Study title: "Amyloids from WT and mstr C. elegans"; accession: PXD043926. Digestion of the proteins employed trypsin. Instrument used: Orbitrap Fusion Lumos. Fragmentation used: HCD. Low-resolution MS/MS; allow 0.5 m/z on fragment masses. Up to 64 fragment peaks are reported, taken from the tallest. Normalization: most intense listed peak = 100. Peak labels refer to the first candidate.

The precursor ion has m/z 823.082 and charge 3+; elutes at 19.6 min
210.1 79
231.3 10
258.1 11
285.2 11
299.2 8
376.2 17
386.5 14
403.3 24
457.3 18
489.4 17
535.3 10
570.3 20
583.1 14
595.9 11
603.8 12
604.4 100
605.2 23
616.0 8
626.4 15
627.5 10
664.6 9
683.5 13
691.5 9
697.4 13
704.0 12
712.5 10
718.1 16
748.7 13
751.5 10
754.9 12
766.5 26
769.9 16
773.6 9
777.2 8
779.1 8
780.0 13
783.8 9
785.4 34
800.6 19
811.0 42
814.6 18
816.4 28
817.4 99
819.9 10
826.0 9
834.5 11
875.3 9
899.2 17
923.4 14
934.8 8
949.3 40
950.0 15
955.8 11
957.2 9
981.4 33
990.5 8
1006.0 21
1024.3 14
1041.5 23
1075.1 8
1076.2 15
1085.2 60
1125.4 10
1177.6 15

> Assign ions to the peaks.
299.2 -> b3, 376.2 -> y3, 457.3 -> b5, 489.4 -> y4, 570.3 -> b6, 604.4 -> y5, 751.5 -> y6, 769.9 -> y14++, 785.4 -> y22+++ or b16-H2O++, 800.6 -> b8, 817.4 -> precursor-H2O+++, 834.5 -> y15++, 899.2 -> y16++, 949.3 -> y17++, 981.4 -> y8, 1006.0 -> y18++, 1041.5 -> y19++, 1085.2 -> y20++, 1125.4 -> y10, 1177.6 -> y22++

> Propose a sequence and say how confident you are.
IGKSALTEEGKNNGSTEFDLTQK
Confidence: 0.99
Next best: n/a

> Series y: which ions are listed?
y3, y4, y5, y6, y8, y10, y14, y15, y16, y17, y18, y19, y20 and y22.

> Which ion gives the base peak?
m/z 604.4 represents y5, namely the last 5 residues (DLTQK), charge 1+.